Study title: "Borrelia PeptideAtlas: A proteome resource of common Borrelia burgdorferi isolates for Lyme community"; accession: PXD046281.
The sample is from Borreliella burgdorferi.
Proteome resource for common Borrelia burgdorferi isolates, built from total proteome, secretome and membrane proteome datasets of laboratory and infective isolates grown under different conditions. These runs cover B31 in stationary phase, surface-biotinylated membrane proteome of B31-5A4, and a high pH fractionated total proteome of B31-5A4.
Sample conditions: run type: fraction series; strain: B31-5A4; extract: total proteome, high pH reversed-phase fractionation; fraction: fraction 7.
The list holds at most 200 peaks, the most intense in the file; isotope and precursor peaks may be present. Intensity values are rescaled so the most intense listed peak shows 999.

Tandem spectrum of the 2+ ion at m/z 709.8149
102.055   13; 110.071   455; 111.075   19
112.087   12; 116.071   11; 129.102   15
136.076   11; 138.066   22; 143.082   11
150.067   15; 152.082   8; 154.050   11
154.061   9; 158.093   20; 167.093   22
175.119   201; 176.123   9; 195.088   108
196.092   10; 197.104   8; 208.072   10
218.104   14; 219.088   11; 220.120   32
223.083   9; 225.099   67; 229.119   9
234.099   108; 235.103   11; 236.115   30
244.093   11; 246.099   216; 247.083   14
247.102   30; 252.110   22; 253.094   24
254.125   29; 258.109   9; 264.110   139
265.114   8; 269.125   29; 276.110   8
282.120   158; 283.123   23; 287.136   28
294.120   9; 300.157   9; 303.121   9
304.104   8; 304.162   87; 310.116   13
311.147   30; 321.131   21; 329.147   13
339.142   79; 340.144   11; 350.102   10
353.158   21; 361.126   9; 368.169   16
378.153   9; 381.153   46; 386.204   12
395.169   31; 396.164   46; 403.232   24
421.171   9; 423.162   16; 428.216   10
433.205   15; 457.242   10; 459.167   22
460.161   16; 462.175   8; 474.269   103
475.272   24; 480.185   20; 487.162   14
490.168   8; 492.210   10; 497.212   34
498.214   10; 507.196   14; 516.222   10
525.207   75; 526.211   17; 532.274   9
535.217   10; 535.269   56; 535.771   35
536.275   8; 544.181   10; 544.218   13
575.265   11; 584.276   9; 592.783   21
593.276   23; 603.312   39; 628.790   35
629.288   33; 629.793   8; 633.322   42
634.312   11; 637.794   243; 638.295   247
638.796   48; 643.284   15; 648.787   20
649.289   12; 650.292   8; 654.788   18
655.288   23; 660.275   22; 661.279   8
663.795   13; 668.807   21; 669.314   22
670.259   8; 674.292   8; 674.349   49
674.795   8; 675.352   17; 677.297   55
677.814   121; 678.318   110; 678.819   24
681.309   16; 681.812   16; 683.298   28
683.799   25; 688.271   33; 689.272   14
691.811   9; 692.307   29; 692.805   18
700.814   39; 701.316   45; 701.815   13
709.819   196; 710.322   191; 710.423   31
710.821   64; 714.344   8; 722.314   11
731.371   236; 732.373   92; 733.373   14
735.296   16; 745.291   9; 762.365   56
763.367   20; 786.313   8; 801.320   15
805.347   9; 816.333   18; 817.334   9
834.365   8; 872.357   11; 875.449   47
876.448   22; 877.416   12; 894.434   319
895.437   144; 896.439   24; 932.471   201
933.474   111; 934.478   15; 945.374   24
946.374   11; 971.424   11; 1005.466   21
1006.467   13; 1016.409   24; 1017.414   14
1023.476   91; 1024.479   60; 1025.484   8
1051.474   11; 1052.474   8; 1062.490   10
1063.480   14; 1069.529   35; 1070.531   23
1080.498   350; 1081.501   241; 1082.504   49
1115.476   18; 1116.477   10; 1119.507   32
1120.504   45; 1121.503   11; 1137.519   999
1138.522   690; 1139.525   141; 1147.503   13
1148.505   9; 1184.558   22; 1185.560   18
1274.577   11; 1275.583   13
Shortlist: {"SM[Oxidation]DHGLETVEER": "99%"}
Mods: oxidation on M2 | Molecular formula: C56H91N17O24S | Theoretical neutral mass: 1417.6144 Da | Precursor mass error: +0.6 ppm | Residues whose order the peaks leave open: S1-M2
Peak labels: 175.119 = y1; 304.162 = y2; 433.205 = y3; 532.274 = y4; 633.322 = y5; 762.365 = y6; 875.449 = y7; 932.471 = y8; 1069.529 = y9; 535.269 = y9++; 1184.558 = y10; 592.783 = y10++; 350.102 = b3; 487.162 = b4; 544.181 = b5; 786.313 = b7; 1115.476 = b10; 158.093 = y1-NH3; 287.136 = y2-NH3; 423.162 = b4-CH4SO; 480.185 = b5-CH4SO; 593.276 = b6-CH4SO; 722.314 = b7-CH4SO; 1051.474 = b10-CH4SO; 459.167 = a4; 677.814 = prec-CH4SO++; 700.814 = prec-H2O++; 709.819 = prec++; 300.157 = internal-GLE; 310.116 = internal-DHG; 102.055 = immonium E; 110.071 = immonium H; 112.087 = immonium R-NH3; 111.075 = immonium H iso1; 176.123 = y1 iso1; 535.771 = y9++ iso1; 536.275 = y9++ iso2; 678.318 = prec-CH4SO++ iso1; 678.819 = prec-CH4SO++ iso2; 701.316 = prec-H2O++ iso1; 701.815 = prec-H2O++ iso2; 710.322 = prec++ iso1; 710.821 = prec++ iso2; 763.367 = y6 iso1; 876.448 = y7 iso1; 933.474 = y8 iso1; 934.478 = y8 iso2; 1052.474 = b10-CH4SO iso1; 1070.531 = y9 iso1; 1116.477 = b10 iso1; 1185.560 = y10 iso1